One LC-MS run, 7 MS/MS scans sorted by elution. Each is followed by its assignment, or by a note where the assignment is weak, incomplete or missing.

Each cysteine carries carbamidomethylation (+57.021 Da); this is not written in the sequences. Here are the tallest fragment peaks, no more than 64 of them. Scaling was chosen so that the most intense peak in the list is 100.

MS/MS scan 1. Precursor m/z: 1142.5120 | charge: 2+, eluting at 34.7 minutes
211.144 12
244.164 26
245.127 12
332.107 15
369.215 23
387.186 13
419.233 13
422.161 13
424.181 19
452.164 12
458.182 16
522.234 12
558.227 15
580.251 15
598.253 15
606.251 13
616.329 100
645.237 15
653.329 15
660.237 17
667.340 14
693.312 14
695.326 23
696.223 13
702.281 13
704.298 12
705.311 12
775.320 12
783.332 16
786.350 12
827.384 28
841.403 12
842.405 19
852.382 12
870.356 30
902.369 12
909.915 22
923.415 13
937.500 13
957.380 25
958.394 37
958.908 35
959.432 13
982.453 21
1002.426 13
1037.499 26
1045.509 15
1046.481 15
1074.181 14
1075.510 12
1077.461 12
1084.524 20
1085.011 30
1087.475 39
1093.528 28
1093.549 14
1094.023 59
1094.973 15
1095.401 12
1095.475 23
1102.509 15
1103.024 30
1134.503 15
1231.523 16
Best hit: LPASPSGSEDLSSVSSS(ph)PTSSPK
Estimated confidence: 75%
Other possibilities: LPASPSGSEDLSSVSS(ph)SPTSSPK 5%; LPASPSGSEDLSSVSSSPTSS(ph)PK 5%
Precursor neutral mass: 2283.009 Da
Fragment ions (top candidate):
211.144 12 b2
244.164 26 y2
245.127 12 n/a
332.107 15 SED internal
369.215 23 b4
387.186 13 n/a
419.233 13 n/a
422.161 13 n/a
424.181 19 n/a
452.164 12 n/a
458.182 16 n/a
522.234 12 n/a
558.227 15 n/a
580.251 15 n/a
598.253 15 n/a
606.251 13 n/a
616.329 100 y6
645.237 15 n/a
653.329 15 n/a
660.237 17 n/a
667.340 14 n/a
693.312 14 n/a
695.326 23 n/a
696.223 13 n/a
702.281 13 n/a
704.298 12 n/a
705.311 12 n/a
775.320 12 n/a
783.332 16 y7
786.350 12 n/a
827.384 28 n/a
841.403 12 n/a
842.405 19 n/a
852.382 12 n/a
870.356 30 y8
902.369 12 n/a
909.915 22 n/a
923.415 13 b10-H2O
937.500 13 n/a
957.380 25 y9
958.394 37 y19²⁺
958.908 35 n/a
959.432 13 n/a
982.453 21 n/a
1002.426 13 n/a
1037.499 26 n/a
1045.509 15 y11-H3PO4
1046.481 15 n/a
1074.181 14 n/a
1075.510 12 n/a
1077.461 12 y22-NH3²⁺
1084.524 20 n/a
1085.011 30 n/a
1087.475 39 n/a
1093.528 28 precursor-H3PO4²⁺
1093.549 14 n/a
1094.023 59 precursor-H3PO4²⁺ M+1
1094.973 15 n/a
1095.401 12 n/a
1095.475 23 n/a
1102.509 15 n/a
1103.024 30 n/a
1134.503 15 n/a
1231.523 16 n/a

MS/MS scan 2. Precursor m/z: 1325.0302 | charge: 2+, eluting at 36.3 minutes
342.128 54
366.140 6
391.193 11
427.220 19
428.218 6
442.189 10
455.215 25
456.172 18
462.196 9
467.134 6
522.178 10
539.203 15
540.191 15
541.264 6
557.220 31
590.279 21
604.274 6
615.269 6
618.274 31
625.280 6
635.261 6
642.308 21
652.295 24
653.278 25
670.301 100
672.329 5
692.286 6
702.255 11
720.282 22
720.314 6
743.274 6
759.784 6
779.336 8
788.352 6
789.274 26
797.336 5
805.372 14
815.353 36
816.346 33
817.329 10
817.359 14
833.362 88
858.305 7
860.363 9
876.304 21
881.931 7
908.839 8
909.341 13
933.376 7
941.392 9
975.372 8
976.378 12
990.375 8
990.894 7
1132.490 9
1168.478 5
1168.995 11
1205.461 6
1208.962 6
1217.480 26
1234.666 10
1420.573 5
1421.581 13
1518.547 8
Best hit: TNPEDIYPSNPTDDDVSSGSS(ph)SER
Estimated confidence: 55%
Other possibilities: TNPEDIYPSNPTDDDVSSGS(ph)SSER 25%; TNPEDIYPSNPTDDDVSSGSSS(ph)ER 5%
Precursor neutral mass: 2648.046 Da
Fragment ions (top candidate):
342.128 54 PED internal
366.140 6 n/a
391.193 11 y3
427.220 19 n/a
428.218 6 n/a
442.189 10 b4
455.215 25 PEDI internal
456.172 18 NPED internal
462.196 9 YPSN internal
467.134 6 n/a
522.178 10 n/a
539.203 15 b5-H2O
540.191 15 b5-NH3
541.264 6 n/a
557.220 31 b5
590.279 21 n/a
604.274 6 y6-H3PO4
615.269 6 n/a
618.274 31 PEDIY internal
625.280 6 n/a
635.261 6 n/a
642.308 21 a6
652.295 24 b6-H2O
653.278 25 b6-NH3
670.301 100 b6
672.329 5 n/a
692.286 6 n/a
702.255 11 n/a
720.282 22 n/a
720.314 6 n/a
743.274 6 n/a
759.784 6 y14²⁺
779.336 8 n/a
788.352 6 n/a
789.274 26 y7
797.336 5 n/a
805.372 14 a7
815.353 36 b7-H2O
816.346 33 b7-NH3
817.329 10 n/a
817.359 14 n/a
833.362 88 b7
858.305 7 y8-H2O
860.363 9 n/a
876.304 21 y8
881.931 7 n/a
908.839 8 y17²⁺
909.341 13 y17²⁺ M+1
933.376 7 n/a
941.392 9 y18-H3PO4²⁺
975.372 8 y9
976.378 12 n/a
990.375 8 y18²⁺
990.894 7 n/a
1132.490 9 n/a
1168.478 5 y22-H3PO4²⁺
1168.995 11 n/a
1205.461 6 n/a
1208.962 6 y22-NH3²⁺
1217.480 26 y22²⁺
1234.666 10 n/a
1420.573 5 y14-H3PO4
1421.581 13 n/a
1518.547 8 y14

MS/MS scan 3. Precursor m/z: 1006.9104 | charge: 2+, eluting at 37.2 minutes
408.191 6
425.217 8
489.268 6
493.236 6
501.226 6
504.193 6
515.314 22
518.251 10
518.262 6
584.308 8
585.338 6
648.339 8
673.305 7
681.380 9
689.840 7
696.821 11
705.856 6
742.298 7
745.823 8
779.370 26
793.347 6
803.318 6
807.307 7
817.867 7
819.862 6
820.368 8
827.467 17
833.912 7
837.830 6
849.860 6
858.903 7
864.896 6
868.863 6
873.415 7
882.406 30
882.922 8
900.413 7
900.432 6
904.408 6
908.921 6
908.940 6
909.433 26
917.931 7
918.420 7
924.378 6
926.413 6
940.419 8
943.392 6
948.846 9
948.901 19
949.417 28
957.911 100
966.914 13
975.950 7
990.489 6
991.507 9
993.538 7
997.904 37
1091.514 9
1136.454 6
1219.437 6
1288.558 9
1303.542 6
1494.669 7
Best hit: EFMDTTGERS(ph)PS(ph)PLTGK
Estimated confidence: 85%
Matched intensity: 37%
Precursor neutral mass: 2011.806 Da
Fragment ions:
408.191 6 n/a
425.217 8 n/a
489.268 6 n/a
493.236 6 n/a
501.226 6 n/a
504.193 6 n/a
515.314 22 y5
518.251 10 n/a
518.262 6 n/a
584.308 8 n/a
585.338 6 n/a
648.339 8 n/a
673.305 7 n/a
681.380 9 y7-H3PO4
689.840 7 n/a
696.821 11 y13-H3PO4²⁺
705.856 6 n/a
742.298 7 n/a
745.823 8 y13²⁺
779.370 26 y7
793.347 6 n/a
803.318 6 y14²⁺
807.307 7 n/a
817.867 7 n/a
819.862 6 y15-H3PO4²⁺
820.368 8 y15-H3PO4²⁺ M+1
827.467 17 n/a
833.912 7 n/a
837.830 6 n/a
849.860 6 n/a
858.903 7 n/a
864.896 6 n/a
868.863 6 y15²⁺
873.415 7 n/a
882.406 30 n/a
882.922 8 n/a
900.413 7 n/a
900.432 6 n/a
904.408 6 n/a
908.921 6 n/a
908.940 6 n/a
909.433 26 n/a
917.931 7 n/a
918.420 7 n/a
924.378 6 n/a
926.413 6 n/a
940.419 8 n/a
943.392 6 n/a
948.846 9 n/a
948.901 19 n/a
949.417 28 n/a
957.911 100 precursor-H3PO4²⁺
966.914 13 n/a
975.950 7 n/a
990.489 6 n/a
991.507 9 n/a
993.538 7 n/a
997.904 37 precursor-H2O²⁺
1091.514 9 n/a
1136.454 6 b10-H3PO4
1219.437 6 n/a
1288.558 9 y11
1303.542 6 n/a
1494.669 7 n/a

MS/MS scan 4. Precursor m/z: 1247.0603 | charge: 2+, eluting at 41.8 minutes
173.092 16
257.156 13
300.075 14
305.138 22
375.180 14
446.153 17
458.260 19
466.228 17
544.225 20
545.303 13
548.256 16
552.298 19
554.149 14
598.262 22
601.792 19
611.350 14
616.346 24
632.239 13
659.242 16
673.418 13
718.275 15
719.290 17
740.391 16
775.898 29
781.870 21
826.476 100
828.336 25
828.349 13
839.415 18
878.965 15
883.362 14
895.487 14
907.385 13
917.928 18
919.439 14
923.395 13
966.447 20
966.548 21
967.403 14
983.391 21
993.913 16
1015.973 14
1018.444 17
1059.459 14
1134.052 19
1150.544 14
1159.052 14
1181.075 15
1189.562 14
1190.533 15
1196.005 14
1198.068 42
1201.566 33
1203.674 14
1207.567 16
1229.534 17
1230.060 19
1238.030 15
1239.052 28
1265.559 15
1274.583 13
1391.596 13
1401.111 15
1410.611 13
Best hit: EDALDDSVSSSSVHAS(ph)PLASSPVR
Estimated confidence: 90%
Matched intensity: 32%
Precursor neutral mass: 2492.106 Da
Fragment ions:
173.092 16 n/a
257.156 13 y2-NH3
300.075 14 n/a
305.138 22 n/a
375.180 14 n/a
446.153 17 n/a
458.260 19 n/a
466.228 17 n/a
544.225 20 b5
545.303 13 y5
548.256 16 n/a
552.298 19 n/a
554.149 14 n/a
598.262 22 n/a
601.792 19 n/a
611.350 14 n/a
616.346 24 y6
632.239 13 n/a
659.242 16 b6
673.418 13 n/a
718.275 15 n/a
719.290 17 n/a
740.391 16 n/a
775.898 29 y16-H3PO4²⁺
781.870 21 n/a
826.476 100 y8
828.336 25 n/a
828.349 13 n/a
839.415 18 n/a
878.965 15 n/a
883.362 14 n/a
895.487 14 y9-H3PO4
907.385 13 n/a
917.928 18 y18²⁺
919.439 14 n/a
923.395 13 n/a
966.447 20 y19-H2O²⁺
966.548 21 y10-H3PO4
967.403 14 n/a
983.391 21 n/a
993.913 16 n/a
1015.973 14 n/a
1018.444 17 b20²⁺
1059.459 14 n/a
1134.052 19 n/a
1150.544 14 n/a
1159.052 14 n/a
1181.075 15 n/a
1189.562 14 n/a
1190.533 15 n/a
1196.005 14 n/a
1198.068 42 precursor-H3PO4²⁺
1201.566 33 y11
1203.674 14 n/a
1207.567 16 n/a
1229.534 17 n/a
1230.060 19 n/a
1238.030 15 n/a
1239.052 28 n/a
1265.559 15 n/a
1274.583 13 n/a
1391.596 13 n/a
1401.111 15 n/a
1410.611 13 n/a

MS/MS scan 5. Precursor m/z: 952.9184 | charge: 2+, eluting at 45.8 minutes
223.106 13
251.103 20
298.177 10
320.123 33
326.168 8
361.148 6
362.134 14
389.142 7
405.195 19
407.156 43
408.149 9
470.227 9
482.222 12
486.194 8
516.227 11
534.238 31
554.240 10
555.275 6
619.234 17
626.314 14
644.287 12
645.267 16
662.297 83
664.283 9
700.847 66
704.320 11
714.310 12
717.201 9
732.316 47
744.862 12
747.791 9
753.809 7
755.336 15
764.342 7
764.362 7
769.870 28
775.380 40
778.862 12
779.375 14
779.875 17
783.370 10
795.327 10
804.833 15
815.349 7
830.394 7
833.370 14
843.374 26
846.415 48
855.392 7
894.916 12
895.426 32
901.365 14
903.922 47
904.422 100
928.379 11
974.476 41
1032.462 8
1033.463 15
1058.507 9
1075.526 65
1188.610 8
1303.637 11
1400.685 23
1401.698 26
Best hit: SYS(ph)SPDITQAIQEEEK
Estimated confidence: 50%
Other possibilities: SYSS(ph)PDITQAIQEEEK 45%
Precursor neutral mass: 1903.822 Da
Fragment ions (top candidate):
223.106 13 a2
251.103 20 b2
298.177 10 n/a
320.123 33 b3-H3PO4
326.168 8 PDI internal
361.148 6 n/a
362.134 14 n/a
389.142 7 n/a
405.195 19 y3
407.156 43 b4-H3PO4
408.149 9 n/a
470.227 9 n/a
482.222 12 n/a
486.194 8 n/a
516.227 11 y4-H2O
534.238 31 y4
554.240 10 n/a
555.275 6 PDITQ internal
619.234 17 b6-H3PO4
626.314 14 PDITQA internal
644.287 12 y5-H2O
645.267 16 y5-NH3
662.297 83 y5
664.283 9 n/a
700.847 66 y12²⁺
704.320 11 n/a
714.310 12 n/a
717.201 9 b6
732.316 47 b7-H3PO4
744.862 12 n/a
747.791 9 n/a
753.809 7 n/a
755.336 15 n/a
764.342 7 n/a
764.362 7 n/a
769.870 28 n/a
775.380 40 y6
778.862 12 y14-H3PO4²⁺
779.375 14 n/a
779.875 17 n/a
783.370 10 n/a
795.327 10 n/a
804.833 15 n/a
815.349 7 n/a
830.394 7 n/a
833.370 14 b8-H3PO4
843.374 26 n/a
846.415 48 y7
855.392 7 n/a
894.916 12 n/a
895.426 32 n/a
901.365 14 n/a
903.922 47 precursor-H3PO4²⁺
904.422 100 precursor-H3PO4²⁺ M+1
928.379 11 n/a
974.476 41 y8
1032.462 8 b10-H3PO4
1033.463 15 n/a
1058.507 9 y9-NH3
1075.526 65 y9
1188.610 8 y10
1303.637 11 y11
1400.685 23 y12
1401.698 26 y12 M+1

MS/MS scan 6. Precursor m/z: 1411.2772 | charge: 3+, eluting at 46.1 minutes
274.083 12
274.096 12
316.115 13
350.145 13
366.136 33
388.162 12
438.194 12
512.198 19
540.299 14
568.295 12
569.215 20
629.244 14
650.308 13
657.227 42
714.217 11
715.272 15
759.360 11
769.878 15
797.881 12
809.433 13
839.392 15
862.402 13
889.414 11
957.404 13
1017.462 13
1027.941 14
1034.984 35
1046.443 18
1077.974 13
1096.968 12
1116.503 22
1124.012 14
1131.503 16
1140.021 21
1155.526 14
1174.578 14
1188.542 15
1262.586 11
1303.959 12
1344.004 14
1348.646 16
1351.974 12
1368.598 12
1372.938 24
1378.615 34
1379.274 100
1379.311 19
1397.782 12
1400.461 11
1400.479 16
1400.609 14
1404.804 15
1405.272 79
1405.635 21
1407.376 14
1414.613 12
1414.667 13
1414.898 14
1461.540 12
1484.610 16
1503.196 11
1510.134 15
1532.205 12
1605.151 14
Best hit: EKDAESVECPDADS(ph)LNIPDVDEEGYSIKPETNQNDTK
Estimated confidence: 40%
Other possibilities: EKDAES(ph)VECPDADSLNIPDVDEEGYSIKPETNQNDTK 20%
Precursor neutral mass: 4230.810 Da
Fragment ions (top candidate):
274.083 12 n/a
274.096 12 n/a
316.115 13 n/a
350.145 13 n/a
366.136 33 n/a
388.162 12 n/a
438.194 12 n/a
512.198 19 n/a
540.299 14 n/a
568.295 12 n/a
569.215 20 n/a
629.244 14 n/a
650.308 13 n/a
657.227 42 n/a
714.217 11 n/a
715.272 15 b13-NH3²⁺
759.360 11 b7
769.878 15 n/a
797.881 12 y14²⁺
809.433 13 n/a
839.392 15 n/a
862.402 13 y15²⁺
889.414 11 n/a
957.404 13 n/a
1017.462 13 n/a
1027.941 14 n/a
1034.984 35 n/a
1046.443 18 n/a
1077.974 13 n/a
1096.968 12 n/a
1116.503 22 n/a
1124.012 14 n/a
1131.503 16 y20-NH3²⁺
1140.021 21 y20²⁺
1155.526 14 n/a
1174.578 14 y10
1188.542 15 n/a
1262.586 11 n/a
1303.959 12 n/a
1344.004 14 n/a
1348.646 16 n/a
1351.974 12 n/a
1368.598 12 n/a
1372.938 24 n/a
1378.615 34 precursor-H3PO4³⁺
1379.274 100 n/a
1379.311 19 n/a
1397.782 12 n/a
1400.461 11 n/a
1400.479 16 n/a
1400.609 14 n/a
1404.804 15 n/a
1405.272 79 precursor-H2O³⁺
1405.635 21 n/a
1407.376 14 n/a
1414.613 12 n/a
1414.667 13 n/a
1414.898 14 n/a
1461.540 12 n/a
1484.610 16 n/a
1503.196 11 n/a
1510.134 15 n/a
1532.205 12 n/a
1605.151 14 n/a

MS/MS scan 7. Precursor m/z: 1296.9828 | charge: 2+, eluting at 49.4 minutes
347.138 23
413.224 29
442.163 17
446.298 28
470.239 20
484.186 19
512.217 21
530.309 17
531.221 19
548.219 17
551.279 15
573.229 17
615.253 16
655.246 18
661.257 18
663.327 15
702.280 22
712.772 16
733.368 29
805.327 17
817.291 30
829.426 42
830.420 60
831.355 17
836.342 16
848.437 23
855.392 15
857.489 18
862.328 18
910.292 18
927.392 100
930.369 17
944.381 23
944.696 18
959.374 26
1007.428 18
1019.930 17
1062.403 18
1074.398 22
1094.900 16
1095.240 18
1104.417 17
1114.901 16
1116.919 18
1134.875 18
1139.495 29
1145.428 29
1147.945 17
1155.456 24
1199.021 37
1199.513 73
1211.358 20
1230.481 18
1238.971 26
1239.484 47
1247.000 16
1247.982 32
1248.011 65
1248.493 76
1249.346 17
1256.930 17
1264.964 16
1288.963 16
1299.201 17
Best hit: AEGEWEDQEALDYFS(ph)DKES(ph)GK
Estimated confidence: 75%
Other possibilities: AEGEWEDQEALDY(ph)FS(ph)DKESGK 10%
Precursor neutral mass: 2591.951 Da
Fragment ions (top candidate):
347.138 23 n/a
413.224 29 n/a
442.163 17 n/a
446.298 28 n/a
470.239 20 n/a
484.186 19 n/a
512.217 21 n/a
530.309 17 n/a
531.221 19 n/a
548.219 17 n/a
551.279 15 n/a
573.229 17 b5
615.253 16 n/a
655.246 18 n/a
661.257 18 n/a
663.327 15 n/a
702.280 22 b6
712.772 16 n/a
733.368 29 n/a
805.327 17 n/a
817.291 30 b7
829.426 42 n/a
830.420 60 n/a
831.355 17 n/a
836.342 16 n/a
848.437 23 n/a
855.392 15 n/a
857.489 18 n/a
862.328 18 n/a
910.292 18 y7
927.392 100 n/a
930.369 17 n/a
944.381 23 n/a
944.696 18 n/a
959.374 26 y8-H3PO4
1007.428 18 n/a
1019.930 17 n/a
1062.403 18 n/a
1074.398 22 b9
1094.900 16 y17-H2O²⁺
1095.240 18 n/a
1104.417 17 n/a
1114.901 16 n/a
1116.919 18 n/a
1134.875 18 n/a
1139.495 29 n/a
1145.428 29 b10
1147.945 17 y19-H3PO4²⁺
1155.456 24 n/a
1199.021 37 n/a
1199.513 73 n/a
1211.358 20 n/a
1230.481 18 n/a
1238.971 26 n/a
1239.484 47 n/a
1247.000 16 n/a
1247.982 32 n/a
1248.011 65 precursor-H3PO4²⁺
1248.493 76 n/a
1249.346 17 n/a
1256.930 17 n/a
1264.964 16 n/a
1288.963 16 n/a
1299.201 17 n/a

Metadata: The sample was obtained from Homo sapiens. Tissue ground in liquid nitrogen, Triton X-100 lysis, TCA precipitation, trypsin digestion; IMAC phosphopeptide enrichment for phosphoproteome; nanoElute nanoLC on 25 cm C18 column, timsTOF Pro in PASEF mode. Digestion enzyme: trypsin.